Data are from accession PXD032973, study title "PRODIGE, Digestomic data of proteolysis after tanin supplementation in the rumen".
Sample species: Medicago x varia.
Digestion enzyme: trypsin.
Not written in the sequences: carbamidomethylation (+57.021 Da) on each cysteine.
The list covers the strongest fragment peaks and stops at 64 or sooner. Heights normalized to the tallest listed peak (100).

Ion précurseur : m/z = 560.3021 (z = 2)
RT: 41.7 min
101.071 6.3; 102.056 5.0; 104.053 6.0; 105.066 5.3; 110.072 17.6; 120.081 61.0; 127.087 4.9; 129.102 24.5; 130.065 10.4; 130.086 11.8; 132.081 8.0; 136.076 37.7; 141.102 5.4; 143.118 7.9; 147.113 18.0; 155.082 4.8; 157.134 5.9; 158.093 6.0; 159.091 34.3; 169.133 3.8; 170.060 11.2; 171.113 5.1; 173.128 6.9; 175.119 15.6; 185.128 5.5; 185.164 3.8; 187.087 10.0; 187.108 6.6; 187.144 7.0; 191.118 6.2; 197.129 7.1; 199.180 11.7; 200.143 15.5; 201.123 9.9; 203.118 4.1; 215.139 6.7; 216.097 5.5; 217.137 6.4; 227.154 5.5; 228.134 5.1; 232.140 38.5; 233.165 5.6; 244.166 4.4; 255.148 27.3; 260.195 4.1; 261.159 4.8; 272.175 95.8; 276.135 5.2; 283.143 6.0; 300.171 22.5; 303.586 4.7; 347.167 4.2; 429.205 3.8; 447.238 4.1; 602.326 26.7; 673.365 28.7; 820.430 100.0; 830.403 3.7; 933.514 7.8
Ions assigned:
  120.081 imm(F)
  158.093 y1-NH3
  159.091 imm(W)
  175.119 y1
  228.134 int. AGV
  232.140 y2
  233.165 int. IF-CO
  261.159 int. IF
  272.175 a2
  276.135 int. FAG
  300.171 b2
  347.167 y3
  429.205 y4-NH3
  447.238 b3
  602.326 y6
  673.365 y7
  820.430 y8
  933.514 y9
Likeliest peptide: WIFAGVVDGR
Match probability: 99%
Other possibilities: none close
Modifications: none; Formula: C53H78N14O13; Error: +2.1 ppm; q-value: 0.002; Neutral mass: 1118.590 Da; Order taken from the database: G5-V7